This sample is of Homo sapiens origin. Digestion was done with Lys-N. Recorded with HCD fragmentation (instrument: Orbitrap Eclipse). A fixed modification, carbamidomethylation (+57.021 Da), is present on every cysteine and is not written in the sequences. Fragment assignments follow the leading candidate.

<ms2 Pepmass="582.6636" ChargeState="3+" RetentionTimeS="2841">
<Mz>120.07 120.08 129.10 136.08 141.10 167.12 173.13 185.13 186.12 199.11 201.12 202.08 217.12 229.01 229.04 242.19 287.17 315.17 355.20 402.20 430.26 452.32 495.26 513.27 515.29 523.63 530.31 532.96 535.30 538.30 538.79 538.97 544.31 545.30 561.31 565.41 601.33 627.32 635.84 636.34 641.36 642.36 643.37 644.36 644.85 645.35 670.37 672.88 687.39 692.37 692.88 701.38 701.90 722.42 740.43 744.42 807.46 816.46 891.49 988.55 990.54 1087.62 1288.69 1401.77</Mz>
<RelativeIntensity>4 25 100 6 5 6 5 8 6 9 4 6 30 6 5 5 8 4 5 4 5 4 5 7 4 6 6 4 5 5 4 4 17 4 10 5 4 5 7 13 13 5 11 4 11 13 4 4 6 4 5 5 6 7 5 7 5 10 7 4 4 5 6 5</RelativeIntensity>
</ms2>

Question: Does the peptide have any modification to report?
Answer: Nope.

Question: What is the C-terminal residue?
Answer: P, that is, proline.

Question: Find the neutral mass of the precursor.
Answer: First m/z − 1.00728, then × 3: 1744.969 Da.

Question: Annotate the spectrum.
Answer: 217.12 is y2 +TP; 186.12 is b2 +KG; 287.17 is b3 +T; 513.27 is b5 +PE; 641.36 is b6 +K; 740.43 is b7 +V; 988.55 is b9 +FT; 1087.62 is b10 +V; 544.31 is b10^2; 1288.69 is b12 +SN; 644.85 is b12^2; 1401.77 is b13 +I; 701.38 is b13^2; 199.11 is y2-18; 672.88 is y12-18^2; 495.26 is b5-18; 722.42 is b7-18; 535.30 is b10-18^2; 635.84 is b12-18^2; 636.34 is b12-17^2; 692.88 is b13-17^2; 807.46 is b15-17^2; 173.13 is int. TV-28; 201.12 is int. TV; 202.08 is int. SN; 242.19 is int. IK; 315.17 is int. SNI; 355.20 is int. PEK; 402.20 is int. TVSN; 601.33 is int. PEKVF; 120.08 is imm F; 645.35 is b12^2+i

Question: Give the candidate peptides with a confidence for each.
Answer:
1) KGTPEKVFTVSNIKTP | 99%

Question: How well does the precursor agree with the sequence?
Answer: Theoretical m/z = 582.6647, thus error = -1.9 ppm.

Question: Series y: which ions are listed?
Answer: y2.